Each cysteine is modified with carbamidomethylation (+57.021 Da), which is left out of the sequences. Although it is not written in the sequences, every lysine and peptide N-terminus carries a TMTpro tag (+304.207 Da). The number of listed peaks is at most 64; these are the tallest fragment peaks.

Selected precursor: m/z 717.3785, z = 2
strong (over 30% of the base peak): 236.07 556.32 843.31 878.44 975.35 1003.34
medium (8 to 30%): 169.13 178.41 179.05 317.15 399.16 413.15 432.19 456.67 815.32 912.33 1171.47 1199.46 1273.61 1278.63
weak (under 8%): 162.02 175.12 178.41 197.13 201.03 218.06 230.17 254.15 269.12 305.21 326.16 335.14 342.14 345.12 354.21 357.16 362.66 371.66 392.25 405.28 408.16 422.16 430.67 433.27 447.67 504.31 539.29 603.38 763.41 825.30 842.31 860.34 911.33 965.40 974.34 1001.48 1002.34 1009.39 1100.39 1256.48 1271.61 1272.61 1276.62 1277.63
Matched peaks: 175.12 y1 +R; 556.32 y5; 1001.48 y9; 433.27 b1 +Q; 504.31 b2 +A; 603.38 b3 +V; 763.41 b4 +C; 878.44 b5 +D; 539.29 y5-NH3; 405.28 a1; 269.12 int PGN; 305.21 tag ion
Best hit: QAVCDPGNIR
Estimated probability: 99%
Elemental formula: C53[13C]7H101N17[15N]2O19S
Calculated mass: 1432.7417 Da
Error: +0.5 ppm
Cleavages seen: 6 of 9
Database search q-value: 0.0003
Source protein: DNA topoisomerase 2-binding protein 1 (TOPBP1, Q92547)
Position in protein: 1197-1206
Observed mass: 1432.742 Da
Stretches of unproven order: P6-I9

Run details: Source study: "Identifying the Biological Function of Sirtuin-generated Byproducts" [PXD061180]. The analysed material came from Homo sapiens. HCT116 NP-40 lysates treated 30 min with 1 mM metabolite or water, heated 48-58 °C, soluble fraction pooled, SP3 trypsin/LysC digestion, TMTpro labelling, basic RP fractionation (12 fractions), nanoLC-MS/MS on Orbitrap Fusion Lumos, HCD MS2. Sample details: strain: HCT116; material: cell lysate; extract: soluble fraction after 48-58 °C heat gradient; multiplexed treatments: water control, O-acetyl-ADP-ribose, ADP-ribose, nicotinamide, NAD, AMP (1 mM each). The peptides result from digestion with trypsin. Precursors were fragmented using HCD; instrument: Orbitrap Fusion Lumos.